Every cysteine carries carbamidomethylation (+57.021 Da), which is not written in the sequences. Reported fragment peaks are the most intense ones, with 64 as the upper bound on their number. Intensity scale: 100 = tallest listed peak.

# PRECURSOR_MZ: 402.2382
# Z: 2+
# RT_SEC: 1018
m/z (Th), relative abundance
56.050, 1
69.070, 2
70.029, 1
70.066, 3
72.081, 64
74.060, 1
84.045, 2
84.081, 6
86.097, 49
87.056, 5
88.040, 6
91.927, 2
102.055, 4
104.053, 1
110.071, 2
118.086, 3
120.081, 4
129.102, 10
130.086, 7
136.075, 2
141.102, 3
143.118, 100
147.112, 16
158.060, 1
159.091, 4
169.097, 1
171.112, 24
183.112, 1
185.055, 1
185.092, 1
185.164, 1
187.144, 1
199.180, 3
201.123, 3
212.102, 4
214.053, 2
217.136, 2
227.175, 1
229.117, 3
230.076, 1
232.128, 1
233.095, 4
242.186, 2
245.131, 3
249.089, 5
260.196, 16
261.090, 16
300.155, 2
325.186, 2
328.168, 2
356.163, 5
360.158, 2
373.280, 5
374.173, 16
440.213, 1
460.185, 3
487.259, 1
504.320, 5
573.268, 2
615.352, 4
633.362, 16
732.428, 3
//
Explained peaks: y1 +K at 147.11, y2 +L at 260.20, y3 +L at 373.28, y4 +M at 504.32, y5 +E at 633.36, y6 +V at 732.43, b2 +AV at 171.11, b3 +E at 300.16, y1-H2O at 129.10, y1-NH3 at 130.09, y2-H2O at 242.19, y5-H2O at 615.35, a2 at 143.12, LL-CO internal at 199.18, VE-CO internal at 201.12, ML-CO internal at 217.14, LL internal at 227.18, VE internal at 229.12, EM-CO internal at 233.10, ML internal at 245.13, EM internal at 261.09, EML-H2O internal at 356.16, VEM internal at 360.16, EML internal at 374.17, EMLL internal at 487.26, imm. V at 72.08, imm. E-H2O at 84.05, imm. K-NH3 at 84.08, imm. L/I at 86.10, imm. E at 102.06, imm. M at 104.05
Top hit: AVEMLLK
Estimated probability: 99%
Modified residues: none; Calculated mass: 802.4623 Da; Neutral mass: 802.462 Da; Residues whose order the peaks leave open: none

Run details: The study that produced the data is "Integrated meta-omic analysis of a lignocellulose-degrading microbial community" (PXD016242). Conditions of this sample: organism: SEM1b microbial consortium (Ruminiclostridium thermocellum, Coprothermobacter proteolyticus, Methanothermobacter thermautotrophicus and others); material: cells from culture; medium: spruce cellulose medium; time: 18 h. Proteins were cut into peptides with trypsin. MS instrument: Q Exactive | fragmentation: HCD.